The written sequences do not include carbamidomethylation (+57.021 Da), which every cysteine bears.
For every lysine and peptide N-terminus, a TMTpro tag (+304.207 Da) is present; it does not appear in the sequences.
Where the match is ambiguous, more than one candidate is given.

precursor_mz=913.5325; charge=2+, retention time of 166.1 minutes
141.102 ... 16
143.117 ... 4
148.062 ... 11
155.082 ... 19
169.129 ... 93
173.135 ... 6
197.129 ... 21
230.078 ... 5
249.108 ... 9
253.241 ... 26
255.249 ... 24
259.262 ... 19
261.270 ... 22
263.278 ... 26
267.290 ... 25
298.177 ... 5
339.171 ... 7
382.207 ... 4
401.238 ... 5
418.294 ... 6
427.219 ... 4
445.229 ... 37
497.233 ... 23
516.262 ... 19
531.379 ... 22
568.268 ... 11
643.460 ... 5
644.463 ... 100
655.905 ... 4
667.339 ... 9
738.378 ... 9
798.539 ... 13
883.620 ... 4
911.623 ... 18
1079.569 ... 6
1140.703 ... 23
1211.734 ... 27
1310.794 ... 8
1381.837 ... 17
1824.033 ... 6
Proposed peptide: ILIPGINDAVAPVTE - 99%
Modified residues: only the fixed ones; Error: -0.9 ppm; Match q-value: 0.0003; Protein: Cytosolic non-specific dipeptidase (Cndp2, G3I692); Protein's organism: Cricetulus griseus; Measured neutral mass: 1825.050 Da
Annotation:
| m/z | ion |
|---|---|
| 148.062 | y1 |
| 155.082 | int PG |
| 197.129 | int PV |
| 230.078 | int ND |
| 249.108 | y2 |
| 298.177 | int PVT |
| 382.207 | int PGIN |
| 418.294 | b1 |
| 427.219 | y4-H2O |
| 445.229 | y4 |
| 497.233 | int PGIND |
| 516.262 | y5 |
| 531.379 | b2 |
| 568.268 | int PGINDA |
| 644.463 | b3 |
| 798.539 | b5 |
| 911.623 | b6 |
| 1140.703 | b8 |
| 1211.734 | b9 |
| 1310.794 | b10 |
| 1381.837 | b11 |

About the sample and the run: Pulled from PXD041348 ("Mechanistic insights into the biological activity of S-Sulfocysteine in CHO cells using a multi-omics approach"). Organism of origin: Cricetulus griseus. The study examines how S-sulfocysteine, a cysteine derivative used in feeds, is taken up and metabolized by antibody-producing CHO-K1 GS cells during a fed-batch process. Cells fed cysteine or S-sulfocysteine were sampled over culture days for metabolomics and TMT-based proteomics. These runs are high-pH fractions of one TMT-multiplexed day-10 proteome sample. Sample conditions: run type: fraction series; strain: CHO-K1 GS; material: cells; extract: tryptic peptides, high pH reversed-phase fraction; fraction: fraction 3. The digesting enzyme was trypsin. Data were collected on timsTOF Pro.